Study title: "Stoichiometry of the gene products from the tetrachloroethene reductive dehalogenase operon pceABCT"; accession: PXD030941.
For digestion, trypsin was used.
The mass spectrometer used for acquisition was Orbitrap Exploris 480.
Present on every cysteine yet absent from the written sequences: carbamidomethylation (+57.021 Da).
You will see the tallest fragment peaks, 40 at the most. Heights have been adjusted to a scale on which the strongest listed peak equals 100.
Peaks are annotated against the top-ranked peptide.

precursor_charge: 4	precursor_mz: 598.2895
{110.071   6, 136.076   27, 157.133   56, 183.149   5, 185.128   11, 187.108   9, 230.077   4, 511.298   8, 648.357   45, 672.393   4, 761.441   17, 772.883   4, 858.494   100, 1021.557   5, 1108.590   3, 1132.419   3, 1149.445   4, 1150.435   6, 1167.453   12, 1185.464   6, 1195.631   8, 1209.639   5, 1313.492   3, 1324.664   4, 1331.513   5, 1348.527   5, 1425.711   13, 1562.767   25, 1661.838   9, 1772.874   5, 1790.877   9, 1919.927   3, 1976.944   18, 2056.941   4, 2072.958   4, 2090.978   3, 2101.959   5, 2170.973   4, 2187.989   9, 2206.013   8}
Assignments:
187.108 → y2 +PA
511.298 → y5 +RPA
648.357 → y6 +H
761.441 → y7 +I
858.494 → y8 +P
1021.557 → y9 +Y
1108.590 → y10 +S
1209.639 → y11 +T
1324.664 → y12 +D
1425.711 → y13 +T
1562.767 → y14 +H
1661.838 → y15 +V
1790.877 → y16 +E
1919.927 → y17 +E
1976.944 → y18 +G
2090.978 → y19 +N
2206.013 → y20 +D
185.128 → b2 +AI
772.883 → y14-18(2+)
1772.874 → y16-18
2187.989 → y20-18
157.133 → a2
230.077 → internal-DN
672.393 → internal-PIHRPA
110.071 → Imm-H
136.076 → Imm-Y
Putative peptide: AIDNGEEVHTDTSYPIHRPAPA
Confidence: 0.99
Monoisotopic mass: 2389.1299 Da
Share of listed intensity explained: 85%
Bonds covered: 17 of 21
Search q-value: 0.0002
Measured neutral mass: 2389.129 Da
Termini: one end was not made by the enzyme
Order taken from the database: A1-I2, R18-A20, P21-A22